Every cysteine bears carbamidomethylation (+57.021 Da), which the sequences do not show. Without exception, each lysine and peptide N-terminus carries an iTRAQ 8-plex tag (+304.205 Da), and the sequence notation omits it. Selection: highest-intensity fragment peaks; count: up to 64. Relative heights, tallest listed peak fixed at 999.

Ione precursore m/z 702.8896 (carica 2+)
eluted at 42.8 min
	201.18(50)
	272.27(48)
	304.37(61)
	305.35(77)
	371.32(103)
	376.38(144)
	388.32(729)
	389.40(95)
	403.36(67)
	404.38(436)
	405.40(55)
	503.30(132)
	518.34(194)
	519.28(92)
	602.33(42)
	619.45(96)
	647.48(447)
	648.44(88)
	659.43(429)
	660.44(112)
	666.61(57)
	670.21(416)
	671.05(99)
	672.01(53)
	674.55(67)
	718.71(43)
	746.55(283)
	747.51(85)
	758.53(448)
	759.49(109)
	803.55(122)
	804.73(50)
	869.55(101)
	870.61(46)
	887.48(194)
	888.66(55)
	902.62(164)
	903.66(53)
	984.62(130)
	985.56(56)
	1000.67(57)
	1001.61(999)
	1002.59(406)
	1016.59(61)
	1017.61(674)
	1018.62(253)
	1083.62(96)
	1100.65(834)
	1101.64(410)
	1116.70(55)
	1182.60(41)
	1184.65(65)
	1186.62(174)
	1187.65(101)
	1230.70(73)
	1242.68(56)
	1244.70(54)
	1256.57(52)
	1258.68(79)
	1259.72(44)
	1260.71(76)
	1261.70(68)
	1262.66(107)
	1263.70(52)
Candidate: VNEVGVDVNR
How sure: secure
Modifications: only the fixed ones | Molecular formula: C52[13C]7H101N18[15N]O20 | Calculated monoisotopic mass: 1403.7675 Da | Error: -2.1 ppm | Backbone bonds with an ion: 9 of 9 | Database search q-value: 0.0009 | Precursor neutral mass: 1403.765 Da
Peak labels:
m/z 272.27: y2-NH3
m/z 371.32: y3-NH3
m/z 376.38: a1
m/z 388.32: y3
m/z 389.40: y3 13C
m/z 404.38: b1
m/z 405.40: b1 13C
m/z 503.30: y4
m/z 518.34: b2
m/z 602.33: y5
m/z 619.45: a3
m/z 647.48: b3
m/z 648.44: b3 13C
m/z 659.43: y6
m/z 660.44: y6 13C
m/z 746.55: b4
m/z 747.51: b4 13C
m/z 758.53: y7
m/z 759.49: y7 13C
m/z 803.55: b5
m/z 804.73: b5 13C
m/z 869.55: y8-H2O
m/z 887.48: y8
m/z 888.66: y8 13C
m/z 902.62: b6
m/z 903.66: b6 13C
m/z 984.62: y9-NH3
m/z 985.56: y9-NH3 13C
m/z 1000.67: b7-NH3
m/z 1001.61: y9
m/z 1002.59: y9 13C
m/z 1017.61: b7
m/z 1018.62: b7 13C
m/z 1116.70: b8
m/z 1230.70: b9

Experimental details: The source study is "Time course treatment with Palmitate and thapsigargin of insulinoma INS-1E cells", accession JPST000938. Organism(s): Rattus rattus. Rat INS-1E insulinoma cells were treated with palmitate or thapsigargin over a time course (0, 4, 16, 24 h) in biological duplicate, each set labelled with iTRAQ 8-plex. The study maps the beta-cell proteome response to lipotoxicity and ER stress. Recorded for this sample: material: INS-1E insulinoma cells; strain: INS-1E. The peptides result from digestion with trypsin. The peptide ions were fragmented by CID; the mass spectrometer was LTQ Orbitrap Velos. Expect fragment mass errors of up to 0.5 m/z.